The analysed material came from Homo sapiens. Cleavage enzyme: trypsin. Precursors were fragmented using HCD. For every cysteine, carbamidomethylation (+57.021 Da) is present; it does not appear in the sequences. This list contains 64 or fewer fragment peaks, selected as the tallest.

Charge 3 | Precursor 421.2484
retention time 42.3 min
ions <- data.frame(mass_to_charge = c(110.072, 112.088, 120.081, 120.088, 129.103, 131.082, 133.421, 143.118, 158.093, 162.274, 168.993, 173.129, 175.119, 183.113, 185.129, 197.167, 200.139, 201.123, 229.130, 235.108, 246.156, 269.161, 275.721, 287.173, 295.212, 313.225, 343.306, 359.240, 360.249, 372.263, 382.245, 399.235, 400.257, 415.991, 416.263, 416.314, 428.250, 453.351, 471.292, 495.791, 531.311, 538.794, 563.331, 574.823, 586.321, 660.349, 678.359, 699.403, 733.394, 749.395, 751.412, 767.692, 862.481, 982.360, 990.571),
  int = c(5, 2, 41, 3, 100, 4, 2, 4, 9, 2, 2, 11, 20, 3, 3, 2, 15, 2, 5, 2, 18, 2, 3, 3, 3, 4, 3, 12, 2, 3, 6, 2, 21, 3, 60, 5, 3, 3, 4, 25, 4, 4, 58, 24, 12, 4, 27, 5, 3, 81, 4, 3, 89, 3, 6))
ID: GTIKLADFGLAR
How sure: 99%
Elemental formula: C57H96N16O16; Theoretical neutral mass: 1260.7190 Da; Precursor error: +3.4 ppm; Share of listed intensity explained: 68%; Bonds covered: 9 of 11; Protein: Cyclin-dependent kinase 1 (CDK1, P06493); Observed mass: 1260.723 Da
Fragment ions: 175.12 y1+ +R; 246.16 y2+ +A; 359.24 y3+ +L; 416.26 y4+ +G; 563.33 y5+ +F; 678.36 y6+ +D; 749.40 y7+ +A; 862.48 y8+ +L; 990.57 y9+ +K; 495.79 y9++; 400.26 b4+; 699.40 b7+ +LAD; 158.09 y1-NH3+; 229.13 y2-NH3+; 399.24 y4-NH3+; 660.35 y6-H2O+; 382.25 b4-H2O+; 131.08 a2+; 372.26 a4+; 185.13 int(LA); 313.23 int(KLA); 428.25 int(KLAD); 112.09 Imm-R-NH3; 120.08 Imm-F